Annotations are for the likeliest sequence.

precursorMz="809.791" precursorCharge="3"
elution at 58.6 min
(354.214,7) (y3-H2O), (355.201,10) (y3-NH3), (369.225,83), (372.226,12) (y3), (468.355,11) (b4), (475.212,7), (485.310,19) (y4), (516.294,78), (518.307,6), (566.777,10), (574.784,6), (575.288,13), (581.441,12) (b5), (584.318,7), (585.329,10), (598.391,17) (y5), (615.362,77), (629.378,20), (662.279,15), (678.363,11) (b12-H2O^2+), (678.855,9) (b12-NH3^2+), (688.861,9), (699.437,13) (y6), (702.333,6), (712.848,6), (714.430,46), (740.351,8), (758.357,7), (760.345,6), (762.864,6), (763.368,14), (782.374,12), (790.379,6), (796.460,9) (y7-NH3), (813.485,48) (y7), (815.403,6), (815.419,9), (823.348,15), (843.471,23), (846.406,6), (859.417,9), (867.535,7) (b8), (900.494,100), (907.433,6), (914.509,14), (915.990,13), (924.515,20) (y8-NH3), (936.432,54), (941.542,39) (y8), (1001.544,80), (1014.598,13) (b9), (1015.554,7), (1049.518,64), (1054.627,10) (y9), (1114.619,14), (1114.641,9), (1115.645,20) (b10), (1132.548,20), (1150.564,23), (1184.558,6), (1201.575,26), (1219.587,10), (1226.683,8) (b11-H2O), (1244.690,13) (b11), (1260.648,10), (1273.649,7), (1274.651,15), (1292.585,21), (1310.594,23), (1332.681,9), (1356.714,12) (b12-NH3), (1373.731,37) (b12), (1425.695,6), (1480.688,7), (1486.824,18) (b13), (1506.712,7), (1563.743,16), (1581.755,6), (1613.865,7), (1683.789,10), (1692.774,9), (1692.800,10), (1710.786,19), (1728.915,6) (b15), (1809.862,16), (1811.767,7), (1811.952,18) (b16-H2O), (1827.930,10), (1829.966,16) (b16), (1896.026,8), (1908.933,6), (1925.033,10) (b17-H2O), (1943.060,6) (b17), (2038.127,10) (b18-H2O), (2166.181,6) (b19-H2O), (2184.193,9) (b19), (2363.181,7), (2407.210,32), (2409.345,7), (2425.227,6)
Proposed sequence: KIIILGDNFTEELQNTILQPK
Probability correct: 0.99
Competing matches: -
Chemical formula: C110H183N27O34
Calculated mass: 2426.3421 Da
Matched intensity: 27%
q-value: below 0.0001
Order not fixed by the main ion series: K1-I4, G6-N8, P20-K21

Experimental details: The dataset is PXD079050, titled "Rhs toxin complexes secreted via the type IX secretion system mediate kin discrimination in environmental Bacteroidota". Sample organism: Chryseobacterium nematophagum. Digestion: trypsin. Note that the instrument was timsTOF HT.